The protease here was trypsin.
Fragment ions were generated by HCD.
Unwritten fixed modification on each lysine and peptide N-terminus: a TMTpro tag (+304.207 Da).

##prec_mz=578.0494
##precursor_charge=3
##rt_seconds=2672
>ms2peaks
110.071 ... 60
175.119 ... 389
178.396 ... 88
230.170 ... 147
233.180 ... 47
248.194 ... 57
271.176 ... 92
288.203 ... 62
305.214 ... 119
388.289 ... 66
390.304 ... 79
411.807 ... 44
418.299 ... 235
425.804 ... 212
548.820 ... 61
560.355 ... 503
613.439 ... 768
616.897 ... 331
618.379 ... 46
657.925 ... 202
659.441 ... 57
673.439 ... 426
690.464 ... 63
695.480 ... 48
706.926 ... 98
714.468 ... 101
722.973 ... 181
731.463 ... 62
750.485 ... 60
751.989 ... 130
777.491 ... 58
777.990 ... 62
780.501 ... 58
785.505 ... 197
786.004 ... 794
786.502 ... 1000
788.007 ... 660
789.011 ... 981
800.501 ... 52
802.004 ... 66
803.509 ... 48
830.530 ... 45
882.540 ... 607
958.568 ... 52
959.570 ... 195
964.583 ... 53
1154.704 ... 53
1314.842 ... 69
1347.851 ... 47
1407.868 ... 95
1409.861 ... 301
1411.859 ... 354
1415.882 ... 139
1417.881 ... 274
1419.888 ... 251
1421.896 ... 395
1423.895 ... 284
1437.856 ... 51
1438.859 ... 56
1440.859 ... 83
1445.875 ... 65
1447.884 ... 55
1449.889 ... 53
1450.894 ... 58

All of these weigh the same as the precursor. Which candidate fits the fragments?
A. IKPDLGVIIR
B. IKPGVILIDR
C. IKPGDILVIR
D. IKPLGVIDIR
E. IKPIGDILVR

C, IKPGDILVIR. Ion matches (b and y): 9 for A, 6 for B, 12 for C, 8 for D and 8 for E.

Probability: 99%
Matched peaks: 175.119 -> y1, 271.176 -> y2-NH3, 288.203 -> y2, 305.214 -> whole tag, 390.304 -> a1, 418.299 -> b1, 425.804 -> b2^2+, 560.355 -> b5^2+, 613.439 -> y5, 616.897 -> b6^2+, 657.925 -> y9^2+, 673.439 -> b7^2+, 722.973 -> b8^2+, 882.540 -> y8, 1314.842 -> y9